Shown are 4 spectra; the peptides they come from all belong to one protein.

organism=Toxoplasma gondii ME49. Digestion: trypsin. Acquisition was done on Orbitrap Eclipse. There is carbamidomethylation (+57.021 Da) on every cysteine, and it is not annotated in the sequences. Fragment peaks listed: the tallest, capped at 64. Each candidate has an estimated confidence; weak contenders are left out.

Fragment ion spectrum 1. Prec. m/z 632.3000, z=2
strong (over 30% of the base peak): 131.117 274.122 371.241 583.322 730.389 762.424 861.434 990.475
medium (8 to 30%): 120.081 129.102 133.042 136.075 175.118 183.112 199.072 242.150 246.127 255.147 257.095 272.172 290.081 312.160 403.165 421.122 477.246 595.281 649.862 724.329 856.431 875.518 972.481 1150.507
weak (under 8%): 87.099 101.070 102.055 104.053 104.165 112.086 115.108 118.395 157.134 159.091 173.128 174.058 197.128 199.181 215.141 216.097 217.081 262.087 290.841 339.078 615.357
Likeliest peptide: LCEMFPDVPR
Posterior probability: 99%
Alternative assignments: none close
Explained peaks:
y8 990.48
y5 583.32
y7 861.43
y6 730.39
b2 274.12
y3 371.24
b3 403.17
int CEM 421.12
imm. F 120.08
y1 175.12
y2 272.17
int CE 290.08
y9 1150.51
a2 246.13
y2-17 255.15
imm. C(cam) 133.04
imm. E 102.06
int CE-28 262.09
int VP 197.13
imm. M 104.05
imm. R-17 112.09

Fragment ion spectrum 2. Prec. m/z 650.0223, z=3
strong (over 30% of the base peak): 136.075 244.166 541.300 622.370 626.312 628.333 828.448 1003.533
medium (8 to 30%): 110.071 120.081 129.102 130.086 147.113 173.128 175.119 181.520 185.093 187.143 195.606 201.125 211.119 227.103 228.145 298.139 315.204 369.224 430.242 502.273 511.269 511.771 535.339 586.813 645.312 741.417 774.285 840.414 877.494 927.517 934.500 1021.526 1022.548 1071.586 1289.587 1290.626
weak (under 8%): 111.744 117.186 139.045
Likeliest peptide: ARPPLSPSAGSVSLSPEAPK
Posterior probability: 99%
Alternative assignments: none close
Explained peaks:
y8 828.45
y5 541.30
b6 622.37
y6 628.33
b11-18 1003.53
y2 244.17
b2-17 211.12
y7 741.42
y9 927.52
b11-18^2 502.27
b9-18^2 430.24
b2 228.15
y3 315.20
b9 877.49
y1-18 129.10
b5 535.34
int SP 185.09
int PEA 298.14
int PE 227.10
int LS 201.13
y1-17 130.09
int LS-28 173.13
y1 147.11

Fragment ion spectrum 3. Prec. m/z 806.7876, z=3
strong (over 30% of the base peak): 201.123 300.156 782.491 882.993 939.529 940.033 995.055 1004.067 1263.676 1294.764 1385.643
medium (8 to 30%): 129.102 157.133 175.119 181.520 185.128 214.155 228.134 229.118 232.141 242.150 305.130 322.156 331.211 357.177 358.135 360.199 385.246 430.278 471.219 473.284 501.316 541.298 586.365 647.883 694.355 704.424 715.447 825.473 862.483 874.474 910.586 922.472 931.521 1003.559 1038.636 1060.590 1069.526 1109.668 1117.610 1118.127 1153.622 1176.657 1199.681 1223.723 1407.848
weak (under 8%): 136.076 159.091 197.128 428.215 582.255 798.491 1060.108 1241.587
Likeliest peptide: LADIQIDNQLANAQKPVLLANR
Posterior probability: 99%
Alternative assignments: none close
Explained peaks:
y7 782.49
b3 300.16
y17^2 iso1 940.03
y16^2 882.99
y17^2 939.53
y12 1294.76
y18^2 iso1 1004.07
y18-17^2 995.06
int DI-28 201.12
y18^2 1003.56
y11 1223.72
y15^2 825.47
y10 1109.67
y9 1038.64
y8 910.59
b2 185.13
a2 157.13
y1 175.12
int IQ 242.15
y3 360.20
y13 1407.85
int DIQ 357.18
y13^2 704.42
int DI 229.12
y4 473.28
y20^2 1117.61
int QIDN 471.22
y5 586.37
int DNQ 358.14
y16-17^2 874.47
b5 541.30
y12^2 647.88
int IQ-28 214.16
int ADIQ 428.22
y19^2 1060.11
int PV 197.13
Likely interfering peptide: WYSSNLM[+15.9949]TLAVVGR (2+, m/z 806.91): y2 232.14, y3 331.21, y4 430.28, y5 501.32, y7 715.45, y8 862.48, y12 1263.68

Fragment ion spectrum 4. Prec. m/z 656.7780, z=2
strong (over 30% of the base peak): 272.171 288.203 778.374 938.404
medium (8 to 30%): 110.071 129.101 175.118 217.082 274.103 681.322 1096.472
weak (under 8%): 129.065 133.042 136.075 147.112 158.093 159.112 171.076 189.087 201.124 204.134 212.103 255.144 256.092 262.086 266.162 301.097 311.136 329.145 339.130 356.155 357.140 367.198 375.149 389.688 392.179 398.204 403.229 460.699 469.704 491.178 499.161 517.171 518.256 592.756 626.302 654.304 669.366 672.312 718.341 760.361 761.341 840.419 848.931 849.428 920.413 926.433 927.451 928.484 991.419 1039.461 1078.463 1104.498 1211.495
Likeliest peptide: TDGTCPYDDLR
Posterior probability: 99%
Alternative assignments: none close
Explained peaks:
y6 778.37
y2 288.20
y7 938.40
y9 1096.47
b2 217.08
y1 175.12
b3 274.10
y5 681.32
b4-18 357.14
imm. C(cam) 133.04
y3 403.23
y7^2 469.70
a2 189.09
y8 1039.46
imm. Y 136.08
b3-18 256.09
y4 518.26
b4 375.15
int PYDD 491.18
int TC 262.09
y6-17 761.34
b5-18 517.17
y6^2 389.69
y10 1211.50
y6-18 760.36
y9-18 1078.46
y7-18^2 460.70
y1-17 158.09

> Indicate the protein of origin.
Chorein N-terminal domain-containing protein (TGME49_291180, S8F0C5).